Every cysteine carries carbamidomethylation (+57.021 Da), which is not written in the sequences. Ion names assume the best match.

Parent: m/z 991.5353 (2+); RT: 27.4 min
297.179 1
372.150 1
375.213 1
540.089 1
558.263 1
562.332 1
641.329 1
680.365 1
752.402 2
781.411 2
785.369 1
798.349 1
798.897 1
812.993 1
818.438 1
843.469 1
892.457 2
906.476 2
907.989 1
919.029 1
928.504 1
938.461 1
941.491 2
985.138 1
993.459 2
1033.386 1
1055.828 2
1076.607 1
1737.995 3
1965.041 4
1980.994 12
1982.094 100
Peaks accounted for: 781.411 -> b15-NH3²⁺; 906.476 -> b8; 1076.607 -> y11; 818.438 -> b16²⁺; 372.150 -> b3
Call: NEQGKIHVTQATLGTGLSK - 0.60

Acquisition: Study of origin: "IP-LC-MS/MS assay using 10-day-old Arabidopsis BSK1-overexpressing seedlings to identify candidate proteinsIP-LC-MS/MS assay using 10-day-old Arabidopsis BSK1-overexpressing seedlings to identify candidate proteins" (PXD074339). Organism(s): Arabidopsis thaliana. Conditions of this sample: material: seedlings; time: 10 days; extract: anti-GFP immunoprecipitation. Peptides were generated by digestion with trypsin. Run on timsTOF Pro, fragmented with CID.